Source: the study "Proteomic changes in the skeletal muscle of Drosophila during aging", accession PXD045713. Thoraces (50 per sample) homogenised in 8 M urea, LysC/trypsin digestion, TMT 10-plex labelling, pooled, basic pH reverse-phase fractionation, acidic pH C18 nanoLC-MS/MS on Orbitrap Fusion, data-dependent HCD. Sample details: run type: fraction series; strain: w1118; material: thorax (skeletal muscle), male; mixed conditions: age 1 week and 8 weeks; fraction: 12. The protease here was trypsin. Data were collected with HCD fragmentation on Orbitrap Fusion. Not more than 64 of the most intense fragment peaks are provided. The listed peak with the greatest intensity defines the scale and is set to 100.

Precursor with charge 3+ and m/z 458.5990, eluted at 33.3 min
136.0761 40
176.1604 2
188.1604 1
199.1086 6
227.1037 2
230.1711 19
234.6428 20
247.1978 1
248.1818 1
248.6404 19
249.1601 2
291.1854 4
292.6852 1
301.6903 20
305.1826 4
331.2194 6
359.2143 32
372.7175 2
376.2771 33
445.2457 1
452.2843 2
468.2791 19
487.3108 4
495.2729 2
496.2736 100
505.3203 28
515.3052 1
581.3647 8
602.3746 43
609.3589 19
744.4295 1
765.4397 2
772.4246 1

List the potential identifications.
(+229.16)-EHLYPEK(+229.16)
Probability correct: 99%
Also possible: n/a

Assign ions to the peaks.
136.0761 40 imm. Y
176.1604 2 ?
188.1604 1 ?
199.1086 6 int PE-CO
227.1037 2 int PE
230.1711 19 cleaved tag
234.6428 20 ?
247.1978 1 ?
248.1818 1 ?
248.6404 19 b2^2
249.1601 2 ?
291.1854 4 ?
292.6852 1 y3-H2O^2
301.6903 20 y3^2
305.1826 4 b3^2
331.2194 6 a1
359.2143 32 b1
372.7175 2 ?
376.2771 33 y1
445.2457 1 ?
452.2843 2 ?
468.2791 19 a2
487.3108 4 y2-H2O
495.2729 2 ?
496.2736 100 b2
505.3203 28 y2
515.3052 1 ?
581.3647 8 a3
602.3746 43 y3
609.3589 19 b3
744.4295 1 a4
765.4397 2 y4
772.4246 1 b4

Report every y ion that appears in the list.
y1, y2, y3 and y4.

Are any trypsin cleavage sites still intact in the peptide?
No missed cleavages.

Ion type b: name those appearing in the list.
b1, b2, b3 and b4.

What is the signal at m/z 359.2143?
The annotation at m/z 359.2143 is b1, which stands for the first residue (E), charge 1+.